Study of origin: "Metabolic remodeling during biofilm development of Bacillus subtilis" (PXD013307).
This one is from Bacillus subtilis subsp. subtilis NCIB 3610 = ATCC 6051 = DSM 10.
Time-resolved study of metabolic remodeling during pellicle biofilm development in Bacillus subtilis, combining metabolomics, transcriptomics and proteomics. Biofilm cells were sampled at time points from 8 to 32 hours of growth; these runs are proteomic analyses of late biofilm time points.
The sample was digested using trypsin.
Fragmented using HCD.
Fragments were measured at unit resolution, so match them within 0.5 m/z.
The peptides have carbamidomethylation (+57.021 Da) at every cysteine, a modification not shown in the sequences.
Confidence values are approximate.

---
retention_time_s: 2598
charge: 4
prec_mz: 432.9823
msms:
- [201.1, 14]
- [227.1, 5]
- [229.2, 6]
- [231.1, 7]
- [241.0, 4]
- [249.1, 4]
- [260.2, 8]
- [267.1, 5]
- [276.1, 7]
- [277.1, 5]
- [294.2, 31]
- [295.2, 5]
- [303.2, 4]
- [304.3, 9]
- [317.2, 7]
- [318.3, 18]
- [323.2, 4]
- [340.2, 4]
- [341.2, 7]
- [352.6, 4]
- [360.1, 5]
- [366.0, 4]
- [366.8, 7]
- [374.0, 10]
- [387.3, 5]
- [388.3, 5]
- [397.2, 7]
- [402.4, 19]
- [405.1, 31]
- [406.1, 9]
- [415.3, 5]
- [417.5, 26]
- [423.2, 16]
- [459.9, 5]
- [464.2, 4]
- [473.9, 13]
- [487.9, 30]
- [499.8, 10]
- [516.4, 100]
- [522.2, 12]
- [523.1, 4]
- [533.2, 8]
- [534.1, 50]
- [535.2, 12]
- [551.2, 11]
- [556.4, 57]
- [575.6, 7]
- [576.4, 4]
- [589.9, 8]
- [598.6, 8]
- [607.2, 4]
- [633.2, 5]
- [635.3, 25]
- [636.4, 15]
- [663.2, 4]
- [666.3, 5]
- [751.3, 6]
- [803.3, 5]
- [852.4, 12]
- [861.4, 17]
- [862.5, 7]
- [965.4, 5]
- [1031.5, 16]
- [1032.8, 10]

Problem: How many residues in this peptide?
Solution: 14 residues in total.

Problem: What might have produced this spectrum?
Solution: DLHRIPELGFQEFK (99%)

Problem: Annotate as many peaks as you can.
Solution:
y2: 294.2
y3: 423.2
y4: 551.2
b2: 229.2
b3: 366.0
b4: 522.2
b5: 635.3
b5^2: 318.3
b7: 861.4
b8^2: 487.9
b9: 1031.5
b9^2: 516.4
b10^2: 589.9
y3-H2O: 405.1
y4-H2O: 533.2
y4-NH3: 534.1
a2: 201.1
b4 M+1: 523.1
y4-NH3 M+1: 535.2
b7 M+1: 862.5